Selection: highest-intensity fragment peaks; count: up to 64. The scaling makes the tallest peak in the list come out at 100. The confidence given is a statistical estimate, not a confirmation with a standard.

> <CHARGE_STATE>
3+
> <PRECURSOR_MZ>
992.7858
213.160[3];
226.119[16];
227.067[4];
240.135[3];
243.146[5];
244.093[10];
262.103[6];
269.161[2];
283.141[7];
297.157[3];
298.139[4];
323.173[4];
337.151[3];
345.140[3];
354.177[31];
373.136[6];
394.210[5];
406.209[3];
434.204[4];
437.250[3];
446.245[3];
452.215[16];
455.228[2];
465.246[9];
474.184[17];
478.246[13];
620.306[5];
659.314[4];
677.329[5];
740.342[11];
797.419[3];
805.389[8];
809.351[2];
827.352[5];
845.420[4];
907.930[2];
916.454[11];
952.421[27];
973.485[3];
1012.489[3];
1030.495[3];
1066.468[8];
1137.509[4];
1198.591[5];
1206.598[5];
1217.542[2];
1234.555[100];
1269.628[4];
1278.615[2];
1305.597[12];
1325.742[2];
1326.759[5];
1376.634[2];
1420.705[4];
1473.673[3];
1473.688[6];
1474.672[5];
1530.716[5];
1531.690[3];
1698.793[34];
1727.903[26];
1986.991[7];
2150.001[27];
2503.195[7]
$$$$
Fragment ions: 478.246 -> y4, 740.342 -> y6 +FD, 952.421 -> y8 +PD, 1066.468 -> y9 +N, 1137.509 -> y10 +A, 1234.555 -> y11 +P, 1305.597 -> y12 +A, 1376.634 -> y13 +A, 1473.673 -> y14 +P, 1530.716 -> y15 +G, 1698.793 -> y17 +PA, 2150.001 -> y22, 2503.195 -> y25 +PQQ, 373.136 -> b3 +(ac)-SDQ, 474.184 -> b4 +T, 827.352 -> b7 +PQQ, 1217.542 -> y11-NH3, 227.067 -> b2-H2O, 809.351 -> b7-H2O, 345.140 -> a3, 226.119 -> internal-PQ, 240.135 -> internal-PAA, 244.093 -> internal-DQ, 283.141 -> internal-QPG, 297.157 -> internal-AGPA, 298.139 -> internal-PAE, 323.173 -> internal-PGPA, 354.177 -> internal-PQQ, 394.210 -> internal-PAGPA, 452.215 -> internal-PGPAE, 455.228 -> internal-QTPQ, 465.246 -> internal-PAGPAA, 1474.672 -> y14 M+1
Assignment: (ac)-SDQTPQQPGPAEPAGPAAPANPDFDAMTR
P(correct): 0.99
Mods: acetylation on the N-terminus
Monoisotopic mass: 2975.3356 Da
Mass error: +0.0 ppm
Share of listed intensity explained: 73%
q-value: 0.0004
Source protein: ATPase (SRIMR7_33600, A0ABY3Z9U7)
Organism: Streptomyces rimosus
Residues whose order the peaks leave open: S1-Q3, P5-Q7, P8-E12, P13-A14, P22-D23, F24-D25, A26-R29

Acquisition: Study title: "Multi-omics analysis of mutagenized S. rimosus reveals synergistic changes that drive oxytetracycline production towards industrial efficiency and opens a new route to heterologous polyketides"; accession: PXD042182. Organism(s): Streptomyces rimosus subsp. rimosus. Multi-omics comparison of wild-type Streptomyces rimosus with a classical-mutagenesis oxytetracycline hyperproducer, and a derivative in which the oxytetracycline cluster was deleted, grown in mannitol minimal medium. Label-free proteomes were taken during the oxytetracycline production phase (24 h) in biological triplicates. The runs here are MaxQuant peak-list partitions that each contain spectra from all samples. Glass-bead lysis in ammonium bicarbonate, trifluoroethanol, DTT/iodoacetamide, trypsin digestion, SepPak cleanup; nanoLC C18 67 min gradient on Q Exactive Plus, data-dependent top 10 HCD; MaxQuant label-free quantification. Sample conditions: material: cells. The protease used was trypsin. The peak lists were processed by MaxQuant, which moves fragments of known charge to their 1+ m/z.